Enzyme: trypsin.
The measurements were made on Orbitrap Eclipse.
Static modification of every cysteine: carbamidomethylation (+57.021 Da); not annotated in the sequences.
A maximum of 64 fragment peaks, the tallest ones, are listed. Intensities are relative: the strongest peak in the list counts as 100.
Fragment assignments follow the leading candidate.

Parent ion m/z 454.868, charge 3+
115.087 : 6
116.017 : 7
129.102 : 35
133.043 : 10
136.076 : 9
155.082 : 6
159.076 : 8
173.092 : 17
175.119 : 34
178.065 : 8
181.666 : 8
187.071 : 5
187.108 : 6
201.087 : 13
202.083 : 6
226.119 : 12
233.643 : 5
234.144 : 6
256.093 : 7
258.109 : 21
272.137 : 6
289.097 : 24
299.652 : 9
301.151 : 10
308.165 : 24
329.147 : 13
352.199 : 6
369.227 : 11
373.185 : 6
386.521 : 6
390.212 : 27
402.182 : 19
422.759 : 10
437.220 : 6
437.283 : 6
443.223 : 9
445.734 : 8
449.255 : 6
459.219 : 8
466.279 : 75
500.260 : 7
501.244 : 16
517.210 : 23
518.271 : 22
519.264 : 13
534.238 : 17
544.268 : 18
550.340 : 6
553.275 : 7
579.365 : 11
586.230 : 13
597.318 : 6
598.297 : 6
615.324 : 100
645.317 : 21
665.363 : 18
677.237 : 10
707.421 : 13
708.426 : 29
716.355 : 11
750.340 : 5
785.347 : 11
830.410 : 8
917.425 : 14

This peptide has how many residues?
11 residues long.

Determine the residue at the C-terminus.
Arginine (R).

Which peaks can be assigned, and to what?
* 175.12 = y1+
* 390.21 = y3+
* 518.27 = y4+
* 615.32 = y5+
* 308.17 = y5++
* 289.10 = b2+
* 402.18 = b3+
* 517.21 = b4+
* 677.24 = b5+
* 272.14 = y2-NH3+
* 373.19 = y3-NH3+
* 500.26 = y4-H2O+
* 501.24 = y4-NH3+
* 597.32 = y5-H2O+
* 598.30 = y5-NH3+
* 299.65 = y5-NH3++
* 133.04 = a1+

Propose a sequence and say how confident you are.
CQLDCAPQTNR (prob. 0.99)
Probable second peptide in the scan: AEGALPPPR, charge 2, m/z 454.25; its peaks: b2+ 201.09, b3+ 258.11, b4+ 329.15, y3+ 369.23, y4+ 466.28, y5+ 579.37, y7+ 707.42